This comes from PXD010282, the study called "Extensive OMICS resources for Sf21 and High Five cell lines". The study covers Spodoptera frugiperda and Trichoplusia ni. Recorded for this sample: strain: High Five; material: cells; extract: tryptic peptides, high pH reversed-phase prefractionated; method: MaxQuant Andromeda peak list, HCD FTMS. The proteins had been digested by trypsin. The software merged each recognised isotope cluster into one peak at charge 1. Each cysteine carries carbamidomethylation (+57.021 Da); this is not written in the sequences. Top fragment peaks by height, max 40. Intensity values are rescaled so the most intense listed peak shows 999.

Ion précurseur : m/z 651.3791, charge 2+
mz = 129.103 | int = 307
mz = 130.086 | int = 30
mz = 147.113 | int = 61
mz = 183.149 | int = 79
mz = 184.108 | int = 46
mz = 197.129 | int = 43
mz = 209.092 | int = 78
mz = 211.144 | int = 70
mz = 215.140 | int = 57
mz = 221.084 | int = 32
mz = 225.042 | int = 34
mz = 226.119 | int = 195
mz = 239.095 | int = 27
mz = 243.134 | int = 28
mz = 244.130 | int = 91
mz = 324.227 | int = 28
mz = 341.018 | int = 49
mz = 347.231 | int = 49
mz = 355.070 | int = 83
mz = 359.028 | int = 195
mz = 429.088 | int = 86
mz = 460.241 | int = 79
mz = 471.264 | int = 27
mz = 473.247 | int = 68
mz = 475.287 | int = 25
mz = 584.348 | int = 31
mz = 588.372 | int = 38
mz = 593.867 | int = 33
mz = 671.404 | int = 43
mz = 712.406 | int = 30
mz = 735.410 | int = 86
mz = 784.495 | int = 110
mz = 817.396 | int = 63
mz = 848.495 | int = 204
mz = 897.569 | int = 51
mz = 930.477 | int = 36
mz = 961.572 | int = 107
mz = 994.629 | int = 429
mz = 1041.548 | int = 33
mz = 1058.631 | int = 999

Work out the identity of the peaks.
147.113 -> y1+ | 347.231 -> y3+ | 475.287 -> y4+ | 588.372 -> y5+ | 735.410 -> y6+ | 848.495 -> y7+ | 961.572 -> y8+ | 1058.631 -> y9+ | 593.867 -> y10++ | 244.130 -> b2+ | 129.103 -> y1-H2O+ | 130.086 -> y1-NH3+ | 784.495 -> y7-CH4SO+ | 994.629 -> y9-CH4SO+ | 226.119 -> b2-H2O+ | 183.149 -> internal PL-CO | 211.144 -> internal PL | 324.227 -> internal PLL | 471.264 -> internal PLLM(ox) | 584.348 -> internal PLLM(ox)L | 712.406 -> internal PLLM(ox)LQ

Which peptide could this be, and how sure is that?
DKPLLM(ox)LQSIK, 99%

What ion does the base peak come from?
The identity of the m/z 1058.631 peak is y9+: the last 9 residues (PLLMLQSIK), charge 1+.